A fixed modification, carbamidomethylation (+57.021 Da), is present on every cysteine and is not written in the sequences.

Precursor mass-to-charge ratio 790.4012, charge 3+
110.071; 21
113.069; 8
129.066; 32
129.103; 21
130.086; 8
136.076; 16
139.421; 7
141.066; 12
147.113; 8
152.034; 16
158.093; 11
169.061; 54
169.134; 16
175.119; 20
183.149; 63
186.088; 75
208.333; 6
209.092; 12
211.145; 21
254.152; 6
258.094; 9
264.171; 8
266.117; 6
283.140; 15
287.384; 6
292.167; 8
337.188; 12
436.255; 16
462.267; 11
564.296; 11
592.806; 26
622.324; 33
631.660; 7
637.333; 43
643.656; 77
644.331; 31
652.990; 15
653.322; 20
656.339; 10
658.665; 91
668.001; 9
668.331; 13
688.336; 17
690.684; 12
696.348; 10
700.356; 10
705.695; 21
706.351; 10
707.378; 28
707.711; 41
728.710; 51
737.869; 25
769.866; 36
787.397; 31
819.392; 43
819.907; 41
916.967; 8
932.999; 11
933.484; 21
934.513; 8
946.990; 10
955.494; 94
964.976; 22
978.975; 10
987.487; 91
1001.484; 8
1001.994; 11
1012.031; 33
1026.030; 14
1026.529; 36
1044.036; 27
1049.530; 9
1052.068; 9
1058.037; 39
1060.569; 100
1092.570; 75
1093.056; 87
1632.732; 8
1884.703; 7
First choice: GQPLE(-h2o)PKVYTM(ox)GPPREELSSR (confidence 35%)
Identified fragments: 955.494 -> y8-18, 987.487 -> y17^2, 1092.570 -> y19^2, 186.088 -> b2, 169.061 -> b2-17, 728.710 -> y19^3, 819.392 -> y14^2, 769.866 -> y13^2, 1012.031 -> y18-64^2, 787.397 -> y14-64^2, 1044.036 -> y18^2, 737.869 -> y13-64^2, 175.119 -> y1, 688.336 -> y12^2, 136.076 -> Imm-Y, 436.255 -> int. E(-h2o)PKV, 283.140 -> b3, 337.188 -> int. E(-h2o)PK, 564.296 -> y10^2, 158.093 -> a2, 462.267 -> y4, 656.339 -> y12-64^2, 978.975 -> y17-17^2, 266.117 -> b3-17

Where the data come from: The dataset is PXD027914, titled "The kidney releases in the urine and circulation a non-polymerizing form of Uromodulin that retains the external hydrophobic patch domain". Species sampled: Homo sapiens. Recorded for this sample: material: urine; method: Orbitrap Exploris 480, FAIMS 3 compensation voltages, 180 min gradient. Peptides were generated by digestion with trypsin. Precursor fragmentation: HCD.